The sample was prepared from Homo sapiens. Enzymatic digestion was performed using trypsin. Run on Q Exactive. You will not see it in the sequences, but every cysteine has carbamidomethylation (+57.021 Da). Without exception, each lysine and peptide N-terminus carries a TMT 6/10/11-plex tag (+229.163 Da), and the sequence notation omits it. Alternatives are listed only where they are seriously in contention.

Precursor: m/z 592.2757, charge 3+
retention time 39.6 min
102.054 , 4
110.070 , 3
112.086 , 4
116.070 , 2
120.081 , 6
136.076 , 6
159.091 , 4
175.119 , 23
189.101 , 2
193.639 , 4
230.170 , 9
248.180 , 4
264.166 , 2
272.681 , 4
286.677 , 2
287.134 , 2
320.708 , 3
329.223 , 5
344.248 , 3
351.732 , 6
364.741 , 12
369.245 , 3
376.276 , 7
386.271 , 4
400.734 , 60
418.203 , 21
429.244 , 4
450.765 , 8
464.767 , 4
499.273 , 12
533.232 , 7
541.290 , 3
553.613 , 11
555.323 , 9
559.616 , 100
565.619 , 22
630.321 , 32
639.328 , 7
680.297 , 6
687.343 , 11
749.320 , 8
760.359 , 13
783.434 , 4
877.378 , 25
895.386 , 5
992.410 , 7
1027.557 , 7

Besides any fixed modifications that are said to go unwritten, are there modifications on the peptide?
Yes, the peptide has phosphorylation on S7.

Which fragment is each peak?
175.119	y1
418.203	y3
533.232	y4
680.297	y5
386.271	b1
193.639	b1++
286.677	b2++
400.734	b4++
429.244	b5++
464.767	b6++
287.134	y2-NH3
749.320	y6-H3PO4
877.378	y8-H3PO4
992.410	y9-H3PO4
555.323	b2-NH3
783.434	b4-NH3
499.273	b7-H3PO4++
630.321	b9-H3PO4++
687.343	b10-H3PO4++
559.616	precursor-H3PO4+++
102.054	Imm-E
112.086	Imm-R-NH3
120.081	Imm-F
159.091	Imm-W
230.170	tag ion

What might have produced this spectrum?
RWLDGAS[Phospho]FDNER (confidence 99%)

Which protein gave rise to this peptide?
E3 ubiquitin-protein ligase UBR5 (UBR5, O95071), residues 321 to 332.